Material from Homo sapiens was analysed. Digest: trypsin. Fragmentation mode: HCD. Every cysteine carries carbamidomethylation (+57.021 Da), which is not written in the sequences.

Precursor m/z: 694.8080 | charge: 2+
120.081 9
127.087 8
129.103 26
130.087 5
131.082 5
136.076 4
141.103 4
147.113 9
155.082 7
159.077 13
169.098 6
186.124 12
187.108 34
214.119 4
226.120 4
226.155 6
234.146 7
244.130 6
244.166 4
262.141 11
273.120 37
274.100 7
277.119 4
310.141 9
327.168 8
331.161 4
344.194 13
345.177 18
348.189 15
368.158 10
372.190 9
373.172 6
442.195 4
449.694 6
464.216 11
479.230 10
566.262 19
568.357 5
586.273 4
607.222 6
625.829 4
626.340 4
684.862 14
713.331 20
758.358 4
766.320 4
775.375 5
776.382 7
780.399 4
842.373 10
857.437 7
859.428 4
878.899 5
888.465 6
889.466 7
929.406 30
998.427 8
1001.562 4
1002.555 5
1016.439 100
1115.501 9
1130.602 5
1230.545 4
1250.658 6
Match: TGN[+0.9840]VSSEFSMNSK (prob. 0.98)
PTMs: deamidation on N3
Chemical formula: C56H89N15O24S
Calculated mass: 1387.5926 Da
Mass error: +6.4 ppm
Bond coverage: 11 of 12
Protein's organism: Homo sapiens
Order not fixed by the main ion series: T1-G2
Annotated peaks: 1016.439 [y9]; 187.108 [internal VS]; 929.406 [y8]; 129.103 [y1-H2O]; 713.331 [y6]; 566.262 [y5]; 345.177 [a4]; 348.189 [y3]; 159.077 [b2]; 842.373 [y7]; 479.230 [y4]; 120.081 [imm F]; 147.113 [y1]; 1115.501 [y10]; 998.427 [y9-H2O]; 234.146 [y2]; 373.172 [b4]; 169.098 [internal VS-H2O]; 130.087 [y1-NH3]; 131.082 [a2]; 331.161 [y3-NH3]; 277.119 [internal EF]; 442.195 [b5-H2O]; 1230.545 [y11]